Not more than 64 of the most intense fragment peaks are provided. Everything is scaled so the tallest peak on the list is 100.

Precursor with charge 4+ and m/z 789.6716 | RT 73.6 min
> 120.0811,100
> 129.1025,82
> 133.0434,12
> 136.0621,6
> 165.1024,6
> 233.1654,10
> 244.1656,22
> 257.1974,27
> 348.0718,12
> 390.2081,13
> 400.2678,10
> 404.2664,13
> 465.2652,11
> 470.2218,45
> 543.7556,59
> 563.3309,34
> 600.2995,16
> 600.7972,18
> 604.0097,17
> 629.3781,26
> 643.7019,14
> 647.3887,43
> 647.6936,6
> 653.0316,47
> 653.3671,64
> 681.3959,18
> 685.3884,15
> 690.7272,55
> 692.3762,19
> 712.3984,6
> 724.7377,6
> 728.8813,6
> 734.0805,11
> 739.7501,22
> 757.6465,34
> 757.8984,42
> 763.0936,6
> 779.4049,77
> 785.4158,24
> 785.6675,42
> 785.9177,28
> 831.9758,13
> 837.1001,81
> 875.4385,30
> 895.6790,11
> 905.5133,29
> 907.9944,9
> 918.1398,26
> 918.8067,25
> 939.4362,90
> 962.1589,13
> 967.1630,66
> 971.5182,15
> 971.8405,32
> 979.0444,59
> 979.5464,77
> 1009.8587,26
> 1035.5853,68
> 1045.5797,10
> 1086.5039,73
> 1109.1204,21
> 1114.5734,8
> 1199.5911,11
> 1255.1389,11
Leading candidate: KKFKDPNAPKRPPSAFFLFC[Carbamidomethyl]SEYRPK, probability 99%
PTMs: carbamidomethylation on C20 | Elemental formula: C148H223N39O36S | Precursor error: +1.1 ppm | Share of listed intensity explained: 87% | From protein: High mobility group protein B1 (HMGB1, P09429) | Taxon: Homo sapiens | Residues the ladder does not order: P6-A8, P9-A15, P25-K26
Annotation: Imm-F (120.0811), b(2)^2 (129.1025), Imm-C(cam) (133.0434), y(2) (244.1656), b(2) (257.1974), y(6)^2 (390.2081), y(3) (400.2678), b(3) (404.2664), b(8)^2 (465.2652), y(7)^2 (470.2218), y(8)^2 (543.7556), y(4) (563.3309), y(9)^2 (600.2995), y(9)^2 M+1 (600.7972), b(16)^3 (604.0097), b(5)-H2O (629.3781), b(5) (647.3887), b(17)^3 (653.0316), b(17)^3 M+1 (653.3671), b(18)^3 (690.7272), y(5) (692.3762), b(19)^3 (739.7501), y(25)^4 (757.6465), y(25)^4 M+1 (757.8984), y(6) (779.4049), prec-NH3^4 (785.4158), prec-NH3^4 M+1 (785.6675), prec-NH3^4 M+2 (785.9177), b(15)^2 (831.9758), y(21)^3 (837.1001), y(22)^3 (875.4385), b(16)^2 (905.5133), y(23)^3 (918.1398), y(7) (939.4362), y(24)^3 (967.1630), b(17)^2 (979.0444), b(17)^2 M+1 (979.5464), y(25)^3 (1009.8587), b(18)^2 (1035.5853), y(8) (1086.5039), b(19)^2 (1109.1204), y(9) (1199.5911), y(21)^2 (1255.1389)

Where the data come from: The sample is from Homo sapiens. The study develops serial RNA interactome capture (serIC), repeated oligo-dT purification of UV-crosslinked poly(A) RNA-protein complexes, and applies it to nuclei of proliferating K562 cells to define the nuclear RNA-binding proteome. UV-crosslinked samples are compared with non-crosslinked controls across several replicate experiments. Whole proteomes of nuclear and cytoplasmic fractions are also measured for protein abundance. Recorded for this sample: strain: K562; material: cytoplasmic fraction; extract: total protein; method: nanoLC-MS/MS Q Exactive Plus, data-dependent; fraction: unfractionated. Digestion enzyme: trypsin. Dissociation method: HCD.